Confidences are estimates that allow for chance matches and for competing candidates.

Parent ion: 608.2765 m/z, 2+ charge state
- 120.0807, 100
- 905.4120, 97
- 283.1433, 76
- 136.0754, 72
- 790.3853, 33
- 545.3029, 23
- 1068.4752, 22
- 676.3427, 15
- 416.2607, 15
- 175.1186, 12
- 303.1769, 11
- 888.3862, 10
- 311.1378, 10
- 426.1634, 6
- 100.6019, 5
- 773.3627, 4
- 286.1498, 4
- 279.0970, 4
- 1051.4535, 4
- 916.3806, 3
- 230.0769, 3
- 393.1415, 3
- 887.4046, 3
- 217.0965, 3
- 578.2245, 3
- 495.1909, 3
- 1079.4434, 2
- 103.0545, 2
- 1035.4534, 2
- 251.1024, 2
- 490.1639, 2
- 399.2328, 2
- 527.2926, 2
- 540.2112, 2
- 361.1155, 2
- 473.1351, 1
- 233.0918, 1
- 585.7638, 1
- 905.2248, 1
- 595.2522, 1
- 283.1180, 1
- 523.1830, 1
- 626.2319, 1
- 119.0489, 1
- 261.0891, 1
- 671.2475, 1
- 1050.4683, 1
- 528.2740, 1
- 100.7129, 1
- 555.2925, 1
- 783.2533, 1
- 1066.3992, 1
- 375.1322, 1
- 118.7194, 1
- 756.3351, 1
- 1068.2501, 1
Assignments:
immonium F	120.08
y7	905.41
a2	283.14
immonium Y	136.08
y6	790.39
y4	545.30
y8	1068.48
y5	676.34
y3	416.26
y1	175.12
y2	303.18
y7-NH3	888.39
b2	311.14
b3	426.16
y6-NH3	773.36
y2-NH3	286.15
YD internal	279.10
y8-NH3	1051.45
DN internal	230.08
YDN internal	393.14
y7-H2O	887.40
YD-CO internal	251.10
y3-NH3	399.23
y4-H2O	527.29
b4	540.21
DNM internal	361.12
b4-NH3	523.18
ME internal	261.09
b5	671.25
y8-H2O	1050.47
y4-NH3	528.27
NME internal	375.13
Candidate sequences: {"FYDNMEIQR": "99%"}
Error: -0.5 ppm | Explained intensity: 93% | Bond coverage: 8 of 8 | Measured neutral mass: 1214.538 Da

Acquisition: Sample: Marchantia polymorpha. Recorded for this sample: run type: fraction series; material: thallus with rhizoids; pooled conditions: Tak-1, Tak-2, Mpfer-1, Mpmri-1; extract: strong cation exchange fractionation; fraction: SCX fraction 7. The protease here was trypsin. Instrument: Q Exactive Plus, HCD.